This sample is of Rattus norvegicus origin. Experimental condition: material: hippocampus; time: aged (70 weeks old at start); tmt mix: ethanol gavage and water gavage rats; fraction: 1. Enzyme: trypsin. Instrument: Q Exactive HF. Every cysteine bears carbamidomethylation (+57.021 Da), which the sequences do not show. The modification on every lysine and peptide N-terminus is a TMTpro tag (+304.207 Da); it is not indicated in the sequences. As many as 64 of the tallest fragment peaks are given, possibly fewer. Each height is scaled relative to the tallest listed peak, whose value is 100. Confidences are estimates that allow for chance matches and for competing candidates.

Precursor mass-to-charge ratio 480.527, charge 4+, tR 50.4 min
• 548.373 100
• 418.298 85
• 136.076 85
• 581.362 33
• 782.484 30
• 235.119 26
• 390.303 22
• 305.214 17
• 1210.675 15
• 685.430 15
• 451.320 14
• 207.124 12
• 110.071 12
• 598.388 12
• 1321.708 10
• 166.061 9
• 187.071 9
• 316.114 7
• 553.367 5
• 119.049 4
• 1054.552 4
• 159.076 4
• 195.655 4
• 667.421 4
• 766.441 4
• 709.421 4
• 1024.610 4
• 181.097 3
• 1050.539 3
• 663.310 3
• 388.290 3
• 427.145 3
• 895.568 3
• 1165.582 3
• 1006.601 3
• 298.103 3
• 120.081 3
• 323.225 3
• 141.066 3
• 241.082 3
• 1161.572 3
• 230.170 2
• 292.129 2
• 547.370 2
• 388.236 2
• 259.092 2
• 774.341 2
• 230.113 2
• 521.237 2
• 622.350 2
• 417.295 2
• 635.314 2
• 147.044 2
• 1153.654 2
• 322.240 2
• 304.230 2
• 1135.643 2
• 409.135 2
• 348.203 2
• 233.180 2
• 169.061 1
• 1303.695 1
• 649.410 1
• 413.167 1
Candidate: IYQGEELPHPK
How sure: secure
PTMs: only the fixed ones | Share of listed intensity explained: 85% | Cleavages seen: 10 of 10 | Neutral mass: 1918.079 Da | Order not shown by the fragments: none
Peaks accounted for: 548.373 [y2] | 418.298 [b1] | 136.076 [immonium Y] | 581.362 [b2] | 782.484 [y4] | 235.119 [internal-PH] | 390.303 [a1] | 305.214 [tag ion] | 1210.675 [y8] | 685.430 [y3] | 451.320 [y1] | 207.124 [internal-PH-CO] | 110.071 [immonium H] | 1321.708 [y9-NH3] | 187.071 [internal-GE] | 316.114 [internal-GEE] | 553.367 [a2] | 159.076 [internal-GE-CO] | 667.421 [y3-H2O] | 766.441 [b4] | 709.421 [b3] | 1024.610 [y6] | 895.568 [y5] | 1006.601 [y6-H2O] | 298.103 [internal-GEE-H2O] | 241.082 [internal-EE-H2O] | 292.129 [internal-YQ] | 259.092 [internal-EE] | 1153.654 [y7] | 1135.643 [y7-H2O] | 348.203 [internal-LPH] | 169.061 [internal-GE-H2O]